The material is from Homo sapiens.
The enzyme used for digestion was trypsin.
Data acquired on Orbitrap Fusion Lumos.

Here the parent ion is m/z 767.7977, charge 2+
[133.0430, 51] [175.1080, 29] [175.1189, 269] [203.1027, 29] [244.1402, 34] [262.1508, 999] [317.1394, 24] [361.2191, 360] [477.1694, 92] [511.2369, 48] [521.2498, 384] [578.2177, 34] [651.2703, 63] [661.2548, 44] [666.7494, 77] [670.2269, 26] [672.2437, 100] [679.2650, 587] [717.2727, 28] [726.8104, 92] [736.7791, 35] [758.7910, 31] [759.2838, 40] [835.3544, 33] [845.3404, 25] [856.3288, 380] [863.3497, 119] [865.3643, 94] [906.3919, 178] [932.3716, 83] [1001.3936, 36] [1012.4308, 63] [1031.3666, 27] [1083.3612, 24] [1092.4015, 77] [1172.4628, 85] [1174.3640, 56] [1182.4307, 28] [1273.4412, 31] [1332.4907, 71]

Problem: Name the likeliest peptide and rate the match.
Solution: TTC[Carbamidomethyl]C[Carbamidomethyl]RPSC[Trioxidation]C[Carbamidomethyl]VSR (prob. 0.90)

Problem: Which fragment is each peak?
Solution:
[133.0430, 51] [immonium C(cam)] [175.1080, 29] [a2] [175.1189, 269] [y1] [203.1027, 29] [b2] [244.1402, 34] [y2-18] [262.1508, 999] [y2] [317.1394, 24] [int C[Carbamidomethyl]R] [361.2191, 360] [y3] [477.1694, 92] [int C[Carbamidomethyl]C[Carbamidomethyl]R] [511.2369, 48] [n/a] [521.2498, 384] [y4] [578.2177, 34] [y9-17^2] [651.2703, 63] [a5] [661.2548, 44] [b5-18] [666.7494, 77] [y10^2] [670.2269, 26] [n/a] [672.2437, 100] [y5] [679.2650, 587] [b5] [717.2727, 28] [y11^2] [726.8104, 92] [n/a] [736.7791, 35] [n/a] [758.7910, 31] [precursor-18^2] [759.2838, 40] [n/a] [835.3544, 33] [a7] [845.3404, 25] [b7-18] [856.3288, 380] [y7] [863.3497, 119] [b7] [865.3643, 94] [n/a] [906.3919, 178] [n/a] [932.3716, 83] [n/a] [1001.3936, 36] [n/a] [1012.4308, 63] [y8] [1031.3666, 27] [n/a] [1083.3612, 24] [n/a] [1092.4015, 77] [n/a] [1172.4628, 85] [y9] [1174.3640, 56] [b9] [1182.4307, 28] [n/a] [1273.4412, 31] [b10] [1332.4907, 71] [y10]